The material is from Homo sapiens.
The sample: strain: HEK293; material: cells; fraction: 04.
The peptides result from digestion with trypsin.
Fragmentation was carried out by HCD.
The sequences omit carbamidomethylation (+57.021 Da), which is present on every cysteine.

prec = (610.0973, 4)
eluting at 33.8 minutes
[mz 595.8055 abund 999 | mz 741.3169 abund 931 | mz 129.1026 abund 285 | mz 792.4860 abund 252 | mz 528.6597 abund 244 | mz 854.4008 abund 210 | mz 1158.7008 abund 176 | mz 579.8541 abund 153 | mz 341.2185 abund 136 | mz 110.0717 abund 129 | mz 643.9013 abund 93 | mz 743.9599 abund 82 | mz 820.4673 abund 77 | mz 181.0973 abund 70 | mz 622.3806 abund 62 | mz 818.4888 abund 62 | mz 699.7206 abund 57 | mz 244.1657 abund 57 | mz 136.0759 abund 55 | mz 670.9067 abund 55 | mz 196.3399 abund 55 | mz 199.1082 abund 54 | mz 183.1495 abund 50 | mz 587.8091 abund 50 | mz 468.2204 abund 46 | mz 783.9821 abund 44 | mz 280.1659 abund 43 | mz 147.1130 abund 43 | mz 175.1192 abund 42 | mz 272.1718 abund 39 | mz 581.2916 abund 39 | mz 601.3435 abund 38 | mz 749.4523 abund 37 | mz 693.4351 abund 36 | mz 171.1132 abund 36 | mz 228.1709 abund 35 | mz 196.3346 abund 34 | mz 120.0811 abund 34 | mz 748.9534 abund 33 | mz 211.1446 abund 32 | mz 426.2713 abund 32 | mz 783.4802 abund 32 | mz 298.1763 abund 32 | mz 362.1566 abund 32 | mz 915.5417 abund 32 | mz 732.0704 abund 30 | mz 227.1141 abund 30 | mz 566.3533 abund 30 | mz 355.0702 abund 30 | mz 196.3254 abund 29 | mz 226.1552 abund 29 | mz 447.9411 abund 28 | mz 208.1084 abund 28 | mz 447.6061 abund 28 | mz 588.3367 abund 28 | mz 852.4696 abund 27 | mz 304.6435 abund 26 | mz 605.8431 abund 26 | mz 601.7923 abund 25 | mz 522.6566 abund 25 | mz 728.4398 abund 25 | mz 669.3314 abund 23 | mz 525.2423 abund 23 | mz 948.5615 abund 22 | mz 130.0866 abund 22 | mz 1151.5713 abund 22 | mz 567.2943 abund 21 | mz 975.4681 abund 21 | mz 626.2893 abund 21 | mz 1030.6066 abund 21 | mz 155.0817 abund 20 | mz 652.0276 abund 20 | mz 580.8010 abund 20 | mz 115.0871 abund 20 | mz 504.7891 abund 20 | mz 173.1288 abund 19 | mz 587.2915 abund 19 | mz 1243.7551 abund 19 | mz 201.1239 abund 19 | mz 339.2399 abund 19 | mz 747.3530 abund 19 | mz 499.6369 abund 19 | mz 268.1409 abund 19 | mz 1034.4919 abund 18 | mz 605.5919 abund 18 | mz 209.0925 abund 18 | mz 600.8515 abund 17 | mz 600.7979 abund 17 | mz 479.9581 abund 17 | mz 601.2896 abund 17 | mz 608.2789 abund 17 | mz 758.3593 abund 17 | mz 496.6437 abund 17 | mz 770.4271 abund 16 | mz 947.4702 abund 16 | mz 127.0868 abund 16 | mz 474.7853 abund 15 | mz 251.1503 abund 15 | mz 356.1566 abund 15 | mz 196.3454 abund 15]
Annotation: 129.1026 (y1-18); 130.0866 (y1-17); 147.1130 (y1); 171.1132 (y3^2+); 173.1288 (int. TV-28); 181.0973 (int. PT-18); 183.1495 (int. IP-28); 199.1082 (int. PT); 201.1239 (int. TV); 211.1446 (int. IP); 226.1552 (y2-18); 228.1709 (int. VK); 244.1657 (y2); 268.1409 (b2); 280.1659 (int. PTV-18); 298.1763 (int. PTV); 304.6435 (b6-18^2+); 339.2399 (int. KPL); 341.2185 (y3); 362.1566 (b7-18^2+); 426.2713 (int. PTVK); 468.2204 (b4); 474.7853 (y8^2+); 525.2423 (b5); 528.6597 (y14^3+); 566.3533 (y15^3+); 579.8541 (y10^2+); 605.5919 (precursor-18^4+); 605.8431 (precursor-17^4+); 608.2789 (b6-18); 626.2893 (b6); 643.9013 (y11^2+); 693.4351 (y12^2+); 699.7206 (b19^3+); 732.0704 (b20^3+); 741.3169 (b7); 743.9599 (y13^2+); 783.4802 (y14-18^2+); 783.9821 (y14-18^2+ iso1); 792.4860 (y14^2+); 820.4673 (y7); 854.4008 (b8); 948.5615 (y8); 1034.4919 (b10-18); 1151.5713 (b11); 1158.7008 (y10)
ID: [Gln->pyro-Glu]-QRAEGTDIPTVKPLKPRPEPPK
Est. probability: 99%
Protein: Zinc finger C2HC domain-containing protein 1A (ZC2HC1A, Q96GY0); Residues: 54-75; Protein's organism: Homo sapiens; Observed mass: 2436.360 Da; Stretches of unproven order: Q1-R2, A3-E4, P13-L14, P16-E19